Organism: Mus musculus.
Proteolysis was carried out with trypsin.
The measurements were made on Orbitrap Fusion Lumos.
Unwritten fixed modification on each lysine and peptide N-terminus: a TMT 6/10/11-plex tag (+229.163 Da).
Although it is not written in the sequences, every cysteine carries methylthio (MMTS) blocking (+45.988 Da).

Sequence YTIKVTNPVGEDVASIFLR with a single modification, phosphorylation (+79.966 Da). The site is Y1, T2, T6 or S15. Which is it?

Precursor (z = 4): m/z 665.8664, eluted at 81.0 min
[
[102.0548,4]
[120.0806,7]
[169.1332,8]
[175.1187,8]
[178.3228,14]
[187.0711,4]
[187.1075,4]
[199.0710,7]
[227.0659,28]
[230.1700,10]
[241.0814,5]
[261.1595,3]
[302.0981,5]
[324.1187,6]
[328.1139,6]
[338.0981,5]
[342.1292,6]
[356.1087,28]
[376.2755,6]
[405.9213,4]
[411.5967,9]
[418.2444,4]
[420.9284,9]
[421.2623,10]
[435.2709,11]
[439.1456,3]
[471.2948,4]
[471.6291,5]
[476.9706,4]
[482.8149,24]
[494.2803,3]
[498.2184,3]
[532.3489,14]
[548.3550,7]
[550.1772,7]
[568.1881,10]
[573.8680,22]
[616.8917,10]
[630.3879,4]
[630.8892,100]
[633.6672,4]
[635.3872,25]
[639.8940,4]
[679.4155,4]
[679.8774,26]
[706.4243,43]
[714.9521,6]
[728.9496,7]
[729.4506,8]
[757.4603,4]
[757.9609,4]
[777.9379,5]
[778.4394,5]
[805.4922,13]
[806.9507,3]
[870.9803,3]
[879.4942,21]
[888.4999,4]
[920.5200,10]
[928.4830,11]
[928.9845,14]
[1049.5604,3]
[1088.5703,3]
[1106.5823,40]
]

T6 bears the modification, and the peptide is YTIKVT[Phospho]NPVGEDVASIFLR. b4^2+ at 482.8149, b2 at 494.2803 and b5^2+ at 532.3489 will fit T6 but will not fit T2. On the basis of b4^2+ at 482.8149, b2 at 494.2803 and b5^2+ at 532.3489, the site that fits is T6, not Y1. Compatible with b7^2+ at 679.8774, y6 at 706.4243 and y10 at 1106.5823: T6. Not compatible: S15.

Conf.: 0.99
Fragment ions:
imm E: 102.0548
imm F: 120.0806
y1: 175.1187
internal-GE: 187.0711
intact tag: 230.1700
internal-IF: 261.1595
internal-GED: 302.0981
y3-17: 418.2444
y3: 435.2709
b4^2+: 482.8149
b2: 494.2803
internal-PVGED: 498.2184
b5^2+: 532.3489
y4: 548.3550
b6-98^2+: 573.8680
b7-98^2+: 630.8892
y5: 635.3872
b8-98^2+: 679.4155
b7^2+: 679.8774
y6: 706.4243
b9-98^2+: 728.9496
b9-98^2+ isotope: 729.4506
b10-98^2+: 757.4603
b10-98^2+ isotope: 757.9609
b9^2+: 777.9379
b9^2+ isotope: 778.4394
y7: 805.4922
b12-98^2+: 879.4942
y8: 920.5200
b12^2+: 928.4830
b12^2+ isotope: 928.9845
y9: 1049.5604
y10-18: 1088.5703
y10: 1106.5823